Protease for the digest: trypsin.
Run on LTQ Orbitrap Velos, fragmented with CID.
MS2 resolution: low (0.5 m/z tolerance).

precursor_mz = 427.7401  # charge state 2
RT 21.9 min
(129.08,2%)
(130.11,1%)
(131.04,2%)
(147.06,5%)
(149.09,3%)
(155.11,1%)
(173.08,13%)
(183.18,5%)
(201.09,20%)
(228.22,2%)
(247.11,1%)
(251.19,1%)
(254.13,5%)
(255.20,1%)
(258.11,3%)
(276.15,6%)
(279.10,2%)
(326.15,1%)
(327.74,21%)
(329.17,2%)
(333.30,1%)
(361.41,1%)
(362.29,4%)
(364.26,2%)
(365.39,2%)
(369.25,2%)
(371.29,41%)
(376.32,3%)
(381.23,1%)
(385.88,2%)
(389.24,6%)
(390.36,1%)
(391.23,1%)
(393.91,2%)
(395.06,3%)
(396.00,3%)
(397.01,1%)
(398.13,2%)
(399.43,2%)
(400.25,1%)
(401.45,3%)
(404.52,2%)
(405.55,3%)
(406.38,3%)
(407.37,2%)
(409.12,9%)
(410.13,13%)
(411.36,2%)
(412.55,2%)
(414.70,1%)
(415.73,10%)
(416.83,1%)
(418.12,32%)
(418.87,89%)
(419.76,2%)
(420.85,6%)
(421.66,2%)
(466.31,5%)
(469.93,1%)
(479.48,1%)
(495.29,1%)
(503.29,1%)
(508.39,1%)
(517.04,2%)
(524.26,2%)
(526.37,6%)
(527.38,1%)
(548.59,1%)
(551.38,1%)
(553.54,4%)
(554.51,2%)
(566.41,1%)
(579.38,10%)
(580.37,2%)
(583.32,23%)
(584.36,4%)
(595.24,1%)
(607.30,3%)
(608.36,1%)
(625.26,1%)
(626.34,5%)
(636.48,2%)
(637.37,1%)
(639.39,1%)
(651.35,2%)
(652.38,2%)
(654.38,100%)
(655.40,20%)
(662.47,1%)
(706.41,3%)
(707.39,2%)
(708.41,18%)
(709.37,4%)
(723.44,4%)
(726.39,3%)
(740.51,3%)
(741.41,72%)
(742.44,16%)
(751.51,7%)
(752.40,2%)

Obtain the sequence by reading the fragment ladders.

Since the precursor at m/z 427.7401 has charge 2+, its neutral mass is 853.466 Da.

y series, C-terminal end first, starting from the mass of water plus a proton (19.018):
y1 147.06: +128.04 = K/Q
y2 276.15: +129.09 = E
y3 389.24: +113.09 = L/I
y4 526.37: +137.13 = H
y5 583.32: +56.95 = G
y6 654.38: +71.06 = A
y7 741.41: +87.03 = S
Step from the final y ion to the whole peptide (MH+): 113.06 = L/I

From the N-terminus, the b series, with one proton (1.007) as its origin:
b2 201.09: +200.08 = a gap that may be A + E, or L/I + S, or T + V (this step gives no order)
b(n) 466.31: +265.22 = a gap that may be H + K/Q (this step gives no order)
b(n) 579.38: +113.07 = L/I
b(n) 708.41: +129.03 = E
Remainder from the last b ion to MH+ minus water: 128.05 = K/Q

Match: ISAGHIEK, calculated mass 853.466 Da. The mass differences alone cannot distinguish L from I or K from Q.

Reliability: 0.99
Peaks accounted for: 147.06 y1, 276.15 y2, 389.24 y3, 526.37 y4, 583.32 y5, 654.38 y6, 327.74 y6^2+, 741.41 y7, 201.09 b2, 466.31 b5, 579.38 b6, 708.41 b7, 723.44 y7-H2O, 183.18 b2-H2O, 254.13 b3-H2O, 173.08 a2, 371.29 y7^2+ or y3-H2O, 418.87 p-H2O^2+, 390.36 y3 isotope, 527.38 y4 isotope, 580.37 b6 isotope, 584.36 y5 isotope, 655.40 y6 isotope, 709.37 b7 isotope, 742.44 y7 isotope